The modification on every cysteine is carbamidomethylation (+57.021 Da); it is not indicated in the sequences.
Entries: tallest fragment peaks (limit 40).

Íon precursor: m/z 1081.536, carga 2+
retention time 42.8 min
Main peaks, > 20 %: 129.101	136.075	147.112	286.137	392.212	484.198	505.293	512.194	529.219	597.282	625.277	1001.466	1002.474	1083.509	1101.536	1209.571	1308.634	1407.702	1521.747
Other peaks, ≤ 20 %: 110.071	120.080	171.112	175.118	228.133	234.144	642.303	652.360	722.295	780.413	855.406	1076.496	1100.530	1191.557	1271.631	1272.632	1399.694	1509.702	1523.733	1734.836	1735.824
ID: DGIISNYQAVVPSTWN(+0.98)SGPR, 0.55
Ions assigned: 136.075: imm(Y), 175.118: y1, 286.137: b3, 1002.474: y9, 1083.509: y10-H2O, 1101.536: y10, 1271.631: y12, 1272.632: y12 iso1, 1399.694: y13

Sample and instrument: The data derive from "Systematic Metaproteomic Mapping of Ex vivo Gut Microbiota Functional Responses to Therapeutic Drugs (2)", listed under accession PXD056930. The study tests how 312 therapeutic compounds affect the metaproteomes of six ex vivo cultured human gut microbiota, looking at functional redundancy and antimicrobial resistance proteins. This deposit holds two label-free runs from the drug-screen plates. The digestion used trypsin. The instrument was Orbitrap Exploris 480, and the fragmentation method was HCD.